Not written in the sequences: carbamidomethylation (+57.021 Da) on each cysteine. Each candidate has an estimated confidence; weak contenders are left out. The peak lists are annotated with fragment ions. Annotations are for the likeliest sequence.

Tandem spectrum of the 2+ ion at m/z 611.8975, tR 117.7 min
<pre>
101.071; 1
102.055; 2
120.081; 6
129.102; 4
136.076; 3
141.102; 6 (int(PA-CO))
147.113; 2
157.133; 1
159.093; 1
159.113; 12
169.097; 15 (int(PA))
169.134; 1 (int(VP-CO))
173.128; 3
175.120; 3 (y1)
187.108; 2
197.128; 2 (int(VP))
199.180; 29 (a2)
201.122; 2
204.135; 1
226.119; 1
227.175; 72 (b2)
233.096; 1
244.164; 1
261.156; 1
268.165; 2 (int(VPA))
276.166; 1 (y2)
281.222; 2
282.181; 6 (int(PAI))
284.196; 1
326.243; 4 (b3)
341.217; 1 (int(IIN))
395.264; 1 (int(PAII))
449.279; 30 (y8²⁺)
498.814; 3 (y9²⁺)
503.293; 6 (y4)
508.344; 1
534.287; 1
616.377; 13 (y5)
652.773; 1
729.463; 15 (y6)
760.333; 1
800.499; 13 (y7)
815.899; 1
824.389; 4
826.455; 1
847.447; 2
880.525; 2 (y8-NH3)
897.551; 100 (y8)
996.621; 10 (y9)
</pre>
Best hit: LLVPAIINLTR
Estimated confidence: confident
Modifications: none | Theoretical neutral mass: 1221.7809 Da | Backbone bonds with an ion: 8 of 10 | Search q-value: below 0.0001

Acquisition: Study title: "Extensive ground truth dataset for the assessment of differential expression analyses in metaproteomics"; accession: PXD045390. The peptides result from digestion with trypsin. Data were collected with HCD fragmentation on Orbitrap Exploris 480.